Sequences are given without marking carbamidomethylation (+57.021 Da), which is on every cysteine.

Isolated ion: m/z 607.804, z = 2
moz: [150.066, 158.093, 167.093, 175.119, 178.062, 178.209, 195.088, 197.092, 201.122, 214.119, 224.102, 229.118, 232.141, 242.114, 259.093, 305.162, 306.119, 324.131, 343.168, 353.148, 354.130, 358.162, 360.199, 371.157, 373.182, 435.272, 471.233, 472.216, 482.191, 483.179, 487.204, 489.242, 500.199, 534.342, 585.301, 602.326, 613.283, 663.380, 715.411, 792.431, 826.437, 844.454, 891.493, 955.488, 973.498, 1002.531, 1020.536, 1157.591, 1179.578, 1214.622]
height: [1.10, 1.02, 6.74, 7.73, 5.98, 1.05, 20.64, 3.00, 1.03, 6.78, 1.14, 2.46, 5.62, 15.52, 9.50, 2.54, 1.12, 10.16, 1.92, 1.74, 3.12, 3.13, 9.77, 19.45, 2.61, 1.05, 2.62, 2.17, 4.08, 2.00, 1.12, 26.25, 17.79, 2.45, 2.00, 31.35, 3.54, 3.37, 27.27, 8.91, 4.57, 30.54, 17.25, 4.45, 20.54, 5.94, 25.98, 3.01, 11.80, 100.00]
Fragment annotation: {"175.119": "y1", "232.141": "y2", "360.199": "y3", "489.242": "y4", "602.326": "y5", "715.411": "y6", "844.454": "y7", "973.498": "y8", "242.114": "b2", "371.157": "b3", "500.199": "b4", "613.283": "b5", "158.093": "y1-NH3", "471.233": "y4-H2O", "472.216": "y4-NH3", "585.301": "y5-NH3", "826.437": "y7-H2O", "955.488": "y8-H2O", "224.102": "b2-H2O", "353.148": "b3-H2O", "354.130": "b3-NH3", "482.191": "b4-H2O", "214.119": "a2", "201.122": "internal VE-CO", "229.118": "internal VE", "259.093": "internal EE", "358.162": "internal VEE"}
Top candidate: (fo)-NVEELIEQGR 85%; else something else 15%
Formula: C50H83N15O20; Intensity explained: 53%; Residues the ladder does not order: N1-V2

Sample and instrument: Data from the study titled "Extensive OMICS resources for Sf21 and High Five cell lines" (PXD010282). Organisms in this study: Spodoptera frugiperda and Trichoplusia ni. Conditions of this sample: strain: High Five; material: cells; extract: tryptic peptides, high pH reversed-phase prefractionated; method: MaxQuant Andromeda peak list, HCD FTMS. enzyme=trypsin. Note that fragments of known charge are reported as if singly charged.